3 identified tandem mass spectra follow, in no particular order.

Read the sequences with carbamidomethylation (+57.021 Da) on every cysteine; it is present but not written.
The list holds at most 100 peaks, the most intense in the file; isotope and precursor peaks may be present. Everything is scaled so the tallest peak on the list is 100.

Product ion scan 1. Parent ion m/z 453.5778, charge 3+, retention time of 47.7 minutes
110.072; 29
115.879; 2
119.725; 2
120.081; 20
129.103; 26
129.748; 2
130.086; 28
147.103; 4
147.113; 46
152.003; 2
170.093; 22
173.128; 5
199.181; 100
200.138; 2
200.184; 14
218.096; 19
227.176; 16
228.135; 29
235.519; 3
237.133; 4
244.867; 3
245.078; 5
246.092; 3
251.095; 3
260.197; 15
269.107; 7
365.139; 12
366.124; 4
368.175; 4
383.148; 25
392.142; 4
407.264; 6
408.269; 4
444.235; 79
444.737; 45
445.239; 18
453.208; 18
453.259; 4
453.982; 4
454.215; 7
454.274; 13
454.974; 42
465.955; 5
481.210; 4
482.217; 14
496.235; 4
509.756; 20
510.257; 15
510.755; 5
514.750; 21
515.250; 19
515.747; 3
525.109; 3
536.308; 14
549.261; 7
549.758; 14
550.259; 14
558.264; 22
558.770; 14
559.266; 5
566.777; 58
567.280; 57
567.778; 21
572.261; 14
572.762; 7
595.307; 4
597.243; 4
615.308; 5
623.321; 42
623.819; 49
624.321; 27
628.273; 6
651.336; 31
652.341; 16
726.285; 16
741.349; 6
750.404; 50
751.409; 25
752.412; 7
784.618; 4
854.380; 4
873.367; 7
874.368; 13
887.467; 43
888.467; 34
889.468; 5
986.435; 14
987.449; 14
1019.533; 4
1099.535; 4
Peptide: LINMHVDEFLK (99%)
Species: Homo sapiens
Matched peaks: 110.072 [immonium H]; 120.081 [immonium F]; 129.103 [y1-H2O]; 130.086 [y1-NH3]; 147.113 [y1]; 199.181 [a2]; 200.138 [internal IN-CO]; 200.184 [a2 13C]; 218.096 [internal NM-CO]; 227.176 [b2]; 228.135 [internal IN]; 237.133 [internal HV]; 245.078 [internal DE]; 246.092 [internal NM]; 260.197 [y2]; 269.107 [internal MH]; 368.175 [internal MHV]; 383.148 [internal NMH]; 407.264 [y3]; 444.235 [y7++]; 444.737 [y7++ 13C]; 445.239 [y7++ 13C2]; 482.217 [internal NMHV]; 496.235 [internal INMH]; 509.756 [y8++]; 510.257 [y8++ 13C]; 510.755 [y8++ 13C2]; 536.308 [y4]; 558.264 [y9-NH3++]; 558.770 [y9-NH3++ 13C]; 566.777 [y9++]; 567.280 [y9++ 13C]; 567.778 [y9++ 13C2]; 623.321 [y10++]; 623.819 [y10++ 13C]; 624.321 [y10++ 13C2]; 651.336 [y5]; 652.341 [y5 13C]; 750.404 [y6]; 751.409 [y6 13C]; 752.412 [y6 13C2]; 887.467 [y7]; 888.467 [y7 13C]; 889.468 [y7 13C2]; 1099.535 [b9]

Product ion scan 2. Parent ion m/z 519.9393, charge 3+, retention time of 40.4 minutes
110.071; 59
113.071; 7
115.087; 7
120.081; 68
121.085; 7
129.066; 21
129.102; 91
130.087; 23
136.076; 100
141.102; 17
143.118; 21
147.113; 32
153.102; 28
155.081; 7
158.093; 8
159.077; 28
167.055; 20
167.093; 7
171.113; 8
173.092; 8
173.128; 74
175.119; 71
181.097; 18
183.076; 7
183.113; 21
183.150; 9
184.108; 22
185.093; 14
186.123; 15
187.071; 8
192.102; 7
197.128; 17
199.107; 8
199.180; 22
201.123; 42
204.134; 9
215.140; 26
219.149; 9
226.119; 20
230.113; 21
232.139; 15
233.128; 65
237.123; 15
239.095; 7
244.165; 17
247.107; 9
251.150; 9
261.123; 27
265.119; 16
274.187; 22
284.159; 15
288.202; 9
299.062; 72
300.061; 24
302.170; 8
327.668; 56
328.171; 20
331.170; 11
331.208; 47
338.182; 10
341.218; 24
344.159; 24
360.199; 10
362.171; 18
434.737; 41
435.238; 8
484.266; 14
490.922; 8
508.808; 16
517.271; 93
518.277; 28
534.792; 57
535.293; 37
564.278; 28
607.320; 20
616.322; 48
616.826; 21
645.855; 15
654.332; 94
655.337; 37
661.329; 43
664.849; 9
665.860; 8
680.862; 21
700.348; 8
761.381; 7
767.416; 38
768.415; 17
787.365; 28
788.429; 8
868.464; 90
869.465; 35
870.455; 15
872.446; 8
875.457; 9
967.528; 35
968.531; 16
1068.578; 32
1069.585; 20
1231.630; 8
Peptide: AGTPYTVTLHGEVRG (99%)
Species: Homo sapiens
Matched peaks: 110.071 [immonium H]; 129.066 [b2]; 136.076 [immonium Y]; 230.113 [b3]; 232.139 [y2]; 284.159 [internal TVT-H2O]; 302.170 [internal TVT]; 327.668 [y6++]; 328.171 [y6++ 13C]; 331.208 [y3]; 344.159 [internal TPY-H2O]; 362.171 [internal TPY]; 434.737 [y8++]; 435.238 [y8++ 13C]; 484.266 [y9++]; 517.271 [y5]; 518.277 [y5 13C]; 534.792 [y10++]; 535.293 [y10++ 13C]; 607.320 [y11-H2O++]; 616.322 [y11++]; 616.826 [y11++ 13C]; 654.332 [y6]; 655.337 [y6 13C]; 664.849 [y12++]; 767.416 [y7]; 768.415 [y7 13C]; 868.464 [y8]; 869.465 [y8 13C]; 967.528 [y9]; 968.531 [y9 13C]; 1068.578 [y10]; 1069.585 [y10 13C]; 1231.630 [y11]

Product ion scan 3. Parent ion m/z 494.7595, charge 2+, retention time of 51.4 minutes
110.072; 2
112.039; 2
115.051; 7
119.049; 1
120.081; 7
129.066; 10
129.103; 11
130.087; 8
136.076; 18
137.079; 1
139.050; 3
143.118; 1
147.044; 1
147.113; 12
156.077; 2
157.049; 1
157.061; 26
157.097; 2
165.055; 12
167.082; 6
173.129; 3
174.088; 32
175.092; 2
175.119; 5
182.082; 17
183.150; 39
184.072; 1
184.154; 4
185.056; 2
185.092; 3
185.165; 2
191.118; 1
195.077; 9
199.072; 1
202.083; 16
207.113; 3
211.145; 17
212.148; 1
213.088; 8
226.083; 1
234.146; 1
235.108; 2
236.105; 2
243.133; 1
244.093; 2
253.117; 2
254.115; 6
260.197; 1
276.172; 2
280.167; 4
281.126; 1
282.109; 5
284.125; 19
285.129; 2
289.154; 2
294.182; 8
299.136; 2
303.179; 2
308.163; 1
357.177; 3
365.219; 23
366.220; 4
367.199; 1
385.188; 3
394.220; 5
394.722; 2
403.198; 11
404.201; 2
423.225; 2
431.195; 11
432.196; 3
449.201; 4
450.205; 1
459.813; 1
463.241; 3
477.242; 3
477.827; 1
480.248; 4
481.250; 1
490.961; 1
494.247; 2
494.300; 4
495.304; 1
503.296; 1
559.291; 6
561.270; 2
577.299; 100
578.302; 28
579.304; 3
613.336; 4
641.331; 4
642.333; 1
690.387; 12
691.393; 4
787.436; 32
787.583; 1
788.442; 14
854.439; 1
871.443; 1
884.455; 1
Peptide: NSPLPDAFK (99%)
Species: Homo sapiens
Matched peaks: 120.081 [immonium F]; 129.103 [y1-H2O]; 130.087 [y1-NH3]; 147.113 [y1]; 157.097 [internal SP-CO]; 167.082 [internal SP-H2O]; 174.088 [a2]; 175.092 [a2 13C]; 183.150 [internal PL-CO]; 184.072 [b2-H2O]; 184.154 [internal PL-CO 13C]; 185.056 [b2-NH3]; 185.092 [internal SP]; 202.083 [b2]; 211.145 [internal PL]; 212.148 [internal PL 13C]; 213.088 [internal PD]; 276.172 [y2-H2O]; 281.126 [b3-H2O]; 282.109 [b3-NH3]; 284.125 [internal PDA]; 285.129 [internal PDA 13C]; 289.154 [y5++]; 294.182 [y2]; 299.136 [b3]; 365.219 [y3]; 366.220 [y3 13C]; 394.220 [y7++]; 394.722 [y7++ 13C]; 423.225 [internal PLPD]; 431.195 [internal PDAF]; 432.196 [internal PDAF 13C]; 480.248 [y4]; 481.250 [y4 13C]; 559.291 [y5-H2O]; 577.299 [y5]; 578.302 [y5 13C]; 579.304 [y5 13C2]; 641.331 [internal PLPDAF]; 642.333 [internal PLPDAF 13C]; 690.387 [y6]; 691.393 [y6 13C]; 787.436 [y7]; 788.442 [y7 13C]

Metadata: Sample origin: Homo sapiens. The peptide ions were fragmented by HCD.